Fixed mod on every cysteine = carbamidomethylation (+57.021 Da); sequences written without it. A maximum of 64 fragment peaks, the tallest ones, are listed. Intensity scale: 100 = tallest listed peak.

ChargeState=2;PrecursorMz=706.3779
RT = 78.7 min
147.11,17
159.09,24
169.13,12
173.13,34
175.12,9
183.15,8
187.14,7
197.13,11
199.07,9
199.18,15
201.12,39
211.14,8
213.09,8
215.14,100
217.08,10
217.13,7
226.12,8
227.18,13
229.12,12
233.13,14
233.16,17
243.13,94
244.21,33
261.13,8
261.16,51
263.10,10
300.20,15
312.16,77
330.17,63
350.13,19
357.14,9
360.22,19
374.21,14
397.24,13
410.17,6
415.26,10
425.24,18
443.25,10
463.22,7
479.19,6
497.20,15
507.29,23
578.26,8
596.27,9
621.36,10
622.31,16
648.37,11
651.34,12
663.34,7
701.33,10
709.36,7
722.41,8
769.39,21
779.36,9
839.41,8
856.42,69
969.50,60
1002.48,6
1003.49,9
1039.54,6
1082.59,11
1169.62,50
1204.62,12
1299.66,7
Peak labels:
147.11 y1 +K
261.16 y2 +N
360.22 y3 +V
507.29 y4 +F
622.31 y5 +D
769.39 y6 +F
856.42 y7 +S
969.50 y8 +I
1082.59 y9 +I
1169.62 y10 +S
243.13 b2 +IE
330.17 b3 +S
443.25 b4 +I
312.16 b3-H2O
425.24 b4-H2O
215.14 a2
415.26 a4
173.13 int SI-CO
199.07 int ES-H2O
199.18 int II-CO
201.12 int SI
217.08 int ES
227.18 int II
263.10 int FD
350.13 int SFD
410.17 int FDF
463.22 int ISFD
497.20 int SFDF
Candidate: IESIISFDFVNK
Probability: 0.99
Other candidates: none close
Modified residues: none; Chemical formula: C66H102N14O20; Theoretical neutral mass: 1410.7395 Da; Precursor mass error: +1.2 ppm; Intensity explained: 70%; Cleavages seen: 10 of 11; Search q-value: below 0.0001; Protein match: Uncharacterized protein (EHI_178650, C4LUS9); Measured neutral mass: 1410.741 Da

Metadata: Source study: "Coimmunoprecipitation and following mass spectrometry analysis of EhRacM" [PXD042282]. The material is from Entamoeba histolytica HM-1:IMSS. Sample conditions: strain: HM-1:IMSS; material: trophozoites; genotype: HA-EhRacM overexpression; treatment: DSP crosslinking; medium: BIS medium; extract: anti-HA co-immunoprecipitation eluate. Enzyme: trypsin. The experiment used Orbitrap Fusion Lumos as its mass spectrometer.